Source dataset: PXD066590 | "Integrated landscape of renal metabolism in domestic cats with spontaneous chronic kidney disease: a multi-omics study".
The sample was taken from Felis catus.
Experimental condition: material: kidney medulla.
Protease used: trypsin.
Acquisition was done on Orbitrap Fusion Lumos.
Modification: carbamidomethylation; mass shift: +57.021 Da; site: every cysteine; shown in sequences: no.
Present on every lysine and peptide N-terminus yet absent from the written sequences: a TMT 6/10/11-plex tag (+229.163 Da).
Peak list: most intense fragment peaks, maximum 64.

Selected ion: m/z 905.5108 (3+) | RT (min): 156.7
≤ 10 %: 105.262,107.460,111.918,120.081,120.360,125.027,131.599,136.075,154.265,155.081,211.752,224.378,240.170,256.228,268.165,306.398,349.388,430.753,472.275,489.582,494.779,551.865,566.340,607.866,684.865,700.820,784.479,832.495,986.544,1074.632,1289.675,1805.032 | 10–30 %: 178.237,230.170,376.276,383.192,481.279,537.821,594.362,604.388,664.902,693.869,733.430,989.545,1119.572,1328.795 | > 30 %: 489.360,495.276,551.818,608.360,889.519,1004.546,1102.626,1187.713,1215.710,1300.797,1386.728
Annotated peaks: 551.818 is b7++ | 608.360 is b8++ | 495.276 is b6++ | 889.519 is y6 | 1004.546 is y7 | 489.360 is y2 | 1215.710 is b8 | 1300.797 is a9 | 1102.626 is b7 | 1187.713 is a8 | 1386.728 is y11 | 1328.795 is b9 | 989.545 is b6 | 693.869 is y11++ | 664.902 is b9++ | 376.276 is y1 | 1119.572 is y8 | 733.430 is y4 | 230.170 is tag ion | 604.388 is y3 | 383.192 is internal PGLD | 1074.632 is a7 | 155.081 is internal PG | 268.165 is internal IPG | 832.495 is y5 | 1289.675 is y10 | 986.544 is y7-H2O | 684.865 is y11-H2O++ | 120.081 is immonium F | 430.753 is b5++
Possible sequences:
  RVPFMELIIPGLDN(deam)GVEDLK (confidence 0.99)
Modifications: deamidation on N14; Elemental formula: C118[13C]8H206N26[15N]2O35S; Calculated monoisotopic mass: 2713.5130 Da; Cleavages seen: 14 of 19; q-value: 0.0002; Protein match: Sulfotransferase (LOC101086557, A0ABI7X3L8); Protein's organism: Felis catus; Neutral mass: 2713.511 Da